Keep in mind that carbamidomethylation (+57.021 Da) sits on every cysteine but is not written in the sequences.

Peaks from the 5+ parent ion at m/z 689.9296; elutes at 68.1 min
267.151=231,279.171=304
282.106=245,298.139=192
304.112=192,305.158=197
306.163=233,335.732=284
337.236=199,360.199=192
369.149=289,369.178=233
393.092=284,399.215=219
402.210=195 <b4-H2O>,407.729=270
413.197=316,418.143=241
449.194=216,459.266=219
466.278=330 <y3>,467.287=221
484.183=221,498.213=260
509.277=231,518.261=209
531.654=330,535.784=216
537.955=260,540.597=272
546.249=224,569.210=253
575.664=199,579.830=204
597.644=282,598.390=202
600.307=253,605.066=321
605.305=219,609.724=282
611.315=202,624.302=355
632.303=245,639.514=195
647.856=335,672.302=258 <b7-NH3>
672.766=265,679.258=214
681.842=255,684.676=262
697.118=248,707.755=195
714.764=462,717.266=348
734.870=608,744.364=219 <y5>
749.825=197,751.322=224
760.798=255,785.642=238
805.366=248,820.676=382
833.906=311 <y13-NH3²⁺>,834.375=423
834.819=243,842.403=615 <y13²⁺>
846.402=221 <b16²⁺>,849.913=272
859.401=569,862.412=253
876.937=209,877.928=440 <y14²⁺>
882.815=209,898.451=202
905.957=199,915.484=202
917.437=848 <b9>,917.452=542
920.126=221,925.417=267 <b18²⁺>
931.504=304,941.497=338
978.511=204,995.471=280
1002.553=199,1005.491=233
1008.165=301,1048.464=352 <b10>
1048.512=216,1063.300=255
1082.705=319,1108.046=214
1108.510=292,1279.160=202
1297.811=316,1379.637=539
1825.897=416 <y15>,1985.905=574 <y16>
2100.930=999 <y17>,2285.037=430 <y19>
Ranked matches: {"AGYKPGDDIMIALDCAASEFYKDGIYDYRK": "90%"}
Mods: only the fixed ones
Elemental formula: C154H229N37O49S2
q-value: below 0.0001
From protein: Enolase (eno, A0A3M7TCH9)
Position in protein: 228-257
Precursor neutral mass: 3444.612 Da

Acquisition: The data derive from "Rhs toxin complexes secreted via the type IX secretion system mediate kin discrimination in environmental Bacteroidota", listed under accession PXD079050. In terms of species, the sample is from Chryseobacterium nematophagum. Recorded for this sample: material: culture supernatant (secreted proteins); time: overnight culture; extract: TCA precipitation. Cleaved with trypsin. These spectra were measured on timsTOF HT.